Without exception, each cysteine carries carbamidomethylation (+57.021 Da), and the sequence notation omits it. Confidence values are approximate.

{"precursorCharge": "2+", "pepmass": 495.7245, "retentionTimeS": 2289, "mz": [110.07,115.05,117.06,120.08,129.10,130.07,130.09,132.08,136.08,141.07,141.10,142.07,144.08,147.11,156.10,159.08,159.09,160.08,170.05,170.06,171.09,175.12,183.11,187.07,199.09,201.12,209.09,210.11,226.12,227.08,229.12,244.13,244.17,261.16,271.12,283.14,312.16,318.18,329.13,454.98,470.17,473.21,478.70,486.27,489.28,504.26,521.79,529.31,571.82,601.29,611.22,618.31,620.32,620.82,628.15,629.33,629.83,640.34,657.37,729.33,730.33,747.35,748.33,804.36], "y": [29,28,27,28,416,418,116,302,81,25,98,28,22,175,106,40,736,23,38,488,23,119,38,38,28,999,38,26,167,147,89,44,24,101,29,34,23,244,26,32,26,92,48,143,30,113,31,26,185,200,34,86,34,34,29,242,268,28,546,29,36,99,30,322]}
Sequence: WGENWGNK
Estimated probability: 99%
Modifications: none; Formula: C45H59N13O13; Share of listed intensity explained: 31%; Bonds covered: 7 of 7; Neutral mass: 989.434 Da; Order not shown by the fragments: none
Annotated peaks:
y1-H2O+	129.10
y1-NH3+	130.09
y1+	147.11
immonium W	159.09
y2-NH3+	244.13
y2+	261.16
y3+	318.18
b4-NH3+	470.17
y4+	504.26
y5+	618.31
y6-H2O+	729.33
y6-NH3+	730.33
y6+	747.35
y7+	804.36

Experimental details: This sample is of Homo sapiens origin. The spectra were recorded with HCD fragmentation.